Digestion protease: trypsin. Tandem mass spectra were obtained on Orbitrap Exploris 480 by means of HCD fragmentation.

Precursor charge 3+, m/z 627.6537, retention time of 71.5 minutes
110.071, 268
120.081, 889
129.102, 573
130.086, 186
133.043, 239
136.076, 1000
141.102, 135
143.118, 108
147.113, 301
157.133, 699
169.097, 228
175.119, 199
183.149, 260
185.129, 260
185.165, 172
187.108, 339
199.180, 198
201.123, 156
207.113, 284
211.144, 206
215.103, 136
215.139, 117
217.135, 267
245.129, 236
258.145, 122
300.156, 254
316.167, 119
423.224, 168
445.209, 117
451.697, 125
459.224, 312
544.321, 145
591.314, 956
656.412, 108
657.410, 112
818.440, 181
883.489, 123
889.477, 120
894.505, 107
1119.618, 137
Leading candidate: AIDAPFVDYANIPAFEK, strong
PTMs: none | Chemical formula: C89H129N19O26 | Matched intensity: 76% | Residues the ladder does not order: A1-I2, A4-Y9, N11-I12, P13-A14, F15-E16
Annotation: 120.08 (immonium F) | 129.10 (y1-H2O) | 130.09 (y1-NH3) | 136.08 (immonium Y) | 141.10 (int(AP-CO)) | 147.11 (y1) | 157.13 (a2) | 169.10 (int(AP)) | 183.15 (int(IP-CO)) | 185.13 (b2) | 187.11 (int(VD-CO)) | 211.14 (int(IP)) | 215.10 (int(VD)) | 217.14 (int(PF-CO)) | 245.13 (int(PF)) | 258.15 (y2-H2O) | 300.16 (b3) | 316.17 (int(APF)) | 423.22 (y3) | 445.21 (int(PAFE)) | 459.22 (int(PFVD)) | 591.31 (y5) | 818.44 (y7) | 889.48 (y8)